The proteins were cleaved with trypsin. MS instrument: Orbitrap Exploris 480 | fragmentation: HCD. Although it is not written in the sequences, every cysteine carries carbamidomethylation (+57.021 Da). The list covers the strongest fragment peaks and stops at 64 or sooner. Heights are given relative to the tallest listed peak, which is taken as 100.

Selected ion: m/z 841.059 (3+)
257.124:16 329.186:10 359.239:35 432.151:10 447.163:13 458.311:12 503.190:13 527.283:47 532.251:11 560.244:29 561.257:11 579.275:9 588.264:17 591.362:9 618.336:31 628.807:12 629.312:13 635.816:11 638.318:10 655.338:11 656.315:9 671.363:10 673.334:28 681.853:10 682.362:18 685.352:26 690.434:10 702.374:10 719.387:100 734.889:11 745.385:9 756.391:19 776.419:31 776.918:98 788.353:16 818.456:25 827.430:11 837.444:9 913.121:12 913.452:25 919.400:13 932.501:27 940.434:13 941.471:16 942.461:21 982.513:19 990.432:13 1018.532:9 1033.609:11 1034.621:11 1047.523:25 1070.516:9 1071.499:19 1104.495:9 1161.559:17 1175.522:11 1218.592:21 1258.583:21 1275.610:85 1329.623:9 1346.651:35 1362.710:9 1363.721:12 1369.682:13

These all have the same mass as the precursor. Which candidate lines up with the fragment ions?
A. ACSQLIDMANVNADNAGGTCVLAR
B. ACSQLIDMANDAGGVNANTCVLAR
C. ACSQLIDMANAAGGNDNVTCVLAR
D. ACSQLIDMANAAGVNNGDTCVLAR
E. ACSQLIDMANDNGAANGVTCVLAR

(C)
Matched b and y ions: 12 for A, 11 for B, 20 for C, 16 for D and 12 for E.

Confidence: 0.99
Fragment annotation: 359.239 (y3); 458.311 (y4); 618.336 (y5); 719.387 (y6); 818.456 (y7); 932.501 (y8); 1047.523 (y9); 1161.559 (y10); 1218.592 (y11); 1275.610 (y12); 638.318 (y12²⁺); 1346.651 (y13); 447.163 (b4); 560.244 (b5); 673.334 (b6); 788.353 (b7); 919.400 (b8); 990.432 (b9); 1104.495 (b10); 1175.522 (b11); 702.374 (y6-NH3); 1258.583 (y12-NH3); 629.312 (y12-H2O²⁺); 1329.623 (y13-NH3); 656.315 (b6-NH3); 532.251 (a5); 257.124 (internal ANA); 432.151 (internal DMAN)
Further peaks fit a co-eluting peptide: VTGLDVNMSYAANLENATQPDAPK, 3+, precursor 840.41. Ions: 527.283 (y5); 655.338 (y6); 756.391 (y7); 827.430 (y8); 941.471 (y9); 1070.516 (y10)